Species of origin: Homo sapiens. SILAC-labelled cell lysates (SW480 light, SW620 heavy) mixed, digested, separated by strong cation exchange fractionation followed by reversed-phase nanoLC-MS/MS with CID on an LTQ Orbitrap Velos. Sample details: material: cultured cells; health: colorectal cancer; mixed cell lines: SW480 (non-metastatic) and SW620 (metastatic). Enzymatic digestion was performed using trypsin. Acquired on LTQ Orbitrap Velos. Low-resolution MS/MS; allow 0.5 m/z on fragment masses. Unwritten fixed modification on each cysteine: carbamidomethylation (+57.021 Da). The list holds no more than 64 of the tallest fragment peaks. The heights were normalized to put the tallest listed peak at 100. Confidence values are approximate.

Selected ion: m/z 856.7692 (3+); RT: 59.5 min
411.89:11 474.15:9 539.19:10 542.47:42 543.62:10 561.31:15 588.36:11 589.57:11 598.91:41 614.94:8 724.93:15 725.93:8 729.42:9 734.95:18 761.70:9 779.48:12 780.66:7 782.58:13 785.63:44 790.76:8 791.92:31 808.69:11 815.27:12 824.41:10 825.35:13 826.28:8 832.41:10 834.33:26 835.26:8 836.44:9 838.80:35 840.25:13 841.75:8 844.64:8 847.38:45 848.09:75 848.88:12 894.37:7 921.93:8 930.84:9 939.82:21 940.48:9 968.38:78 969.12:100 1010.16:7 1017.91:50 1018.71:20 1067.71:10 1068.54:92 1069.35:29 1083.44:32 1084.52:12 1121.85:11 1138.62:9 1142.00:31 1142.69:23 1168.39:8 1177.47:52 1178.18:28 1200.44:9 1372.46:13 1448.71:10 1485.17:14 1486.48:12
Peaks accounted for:
ion	m/z
y5+	588.36
y10+	1083.44
y10++	542.47
y11++ +I	598.91
y13+ +HD	1448.71
y13++	724.93
y14++ +D	782.58
y15++ +E	847.38
y17++ +EG	939.82
y18++ +G	968.38
y19++ +V	1017.91
y20++ +T	1068.54
y21++ +F	1142.00
y22++ +A	1177.47
y22+++	785.63
b13+	1372.46
b15++ +IP	791.92
y10+ M+1	1084.52
Proposed peptide: DVAFTVGEGEDHDIPIGIDKALEK
Assignment confidence: 0.99
Calculated mass: 2567.2755 Da; Intensity explained: 47%; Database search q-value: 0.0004; From protein: Peptidyl-prolyl cis-trans isomerase FKBP5 (FKBP5, Q13451); Protein's organism: Homo sapiens; Order not fixed by the main ion series: D1-V2, E8-G9, H12-D13, I16-D19, K20-K24